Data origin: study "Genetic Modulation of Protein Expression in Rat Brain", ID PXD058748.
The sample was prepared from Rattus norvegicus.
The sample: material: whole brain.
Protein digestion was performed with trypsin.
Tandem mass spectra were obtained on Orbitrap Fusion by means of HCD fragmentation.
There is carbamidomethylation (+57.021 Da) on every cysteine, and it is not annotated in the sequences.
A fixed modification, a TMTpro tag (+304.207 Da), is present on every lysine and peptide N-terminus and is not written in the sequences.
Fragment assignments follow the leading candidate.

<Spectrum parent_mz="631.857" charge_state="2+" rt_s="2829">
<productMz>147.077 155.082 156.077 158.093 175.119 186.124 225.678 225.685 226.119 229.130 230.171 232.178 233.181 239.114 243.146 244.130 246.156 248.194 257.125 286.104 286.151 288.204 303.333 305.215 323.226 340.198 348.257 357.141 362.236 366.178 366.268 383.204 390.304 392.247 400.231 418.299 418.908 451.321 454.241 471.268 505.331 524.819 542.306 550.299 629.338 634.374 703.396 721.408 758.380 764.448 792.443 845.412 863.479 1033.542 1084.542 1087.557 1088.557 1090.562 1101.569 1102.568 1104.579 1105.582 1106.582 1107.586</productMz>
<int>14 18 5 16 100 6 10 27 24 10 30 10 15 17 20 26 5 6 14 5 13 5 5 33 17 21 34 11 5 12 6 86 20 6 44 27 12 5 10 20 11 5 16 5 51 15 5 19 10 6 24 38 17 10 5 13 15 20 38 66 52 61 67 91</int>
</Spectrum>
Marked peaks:
| m/z | ion |
|---|---|
| 175.119 | y1 |
| 246.156 | y2 |
| 400.231 | y4 |
| 471.268 | y5 |
| 542.306 | y6 |
| 629.338 | y7 |
| 758.380 | y8 |
| 845.412 | y9 |
| 418.299 | b1 |
| 505.331 | b2 |
| 634.374 | b3 |
| 721.408 | b4 |
| 792.443 | b5 |
| 863.479 | b6 |
| 158.093 | y1-NH3 |
| 229.130 | y2-NH3 |
| 286.151 | y3-NH3 |
| 383.204 | y4-NH3 |
| 454.241 | y5-NH3 |
| 703.396 | b4-H2O |
| 390.304 | a1 |
| 764.448 | a5 |
| 226.119 | internal-APG |
| 305.215 | whole tag |
Proposed peptides: {"ISESAAPGAR": "99%"}
PTMs: only the fixed ones
Theoretical neutral mass: 1261.6951 Da
Matched intensity: 43%
Backbone bonds with an ion: 8 of 9
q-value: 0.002
Protein: Protocadherin gamma-C5 (Pcdhgc5, C6JUM5)
Organism: Rattus norvegicus